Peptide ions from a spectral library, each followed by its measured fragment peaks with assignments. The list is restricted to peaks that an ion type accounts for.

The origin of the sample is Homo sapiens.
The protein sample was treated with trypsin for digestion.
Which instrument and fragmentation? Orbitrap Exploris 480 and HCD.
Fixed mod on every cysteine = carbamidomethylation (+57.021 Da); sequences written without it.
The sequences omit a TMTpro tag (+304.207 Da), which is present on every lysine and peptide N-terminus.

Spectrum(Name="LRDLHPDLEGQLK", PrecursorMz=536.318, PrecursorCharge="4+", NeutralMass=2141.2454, peaks=[(110.071,20,"immonium H"),(305.214,21,"intact tag"),(345.217,7,"b3++"),(384.554,41,"b7+++"),(390.304,6,"a1"),(418.298,28,"b1"),(451.320,100,"y1"),(470.288,35,"b5++"),(564.404,25,"y2"),(576.328,47,"b7++"),(632.870,6,"b8++"),(672.398,6,"b3-NH3"),(697.391,7,"b9++"),(725.902,5,"b10++"),(726.402,7,"b10++ M+1"),(939.568,8,"b5")])
Confidence: 98%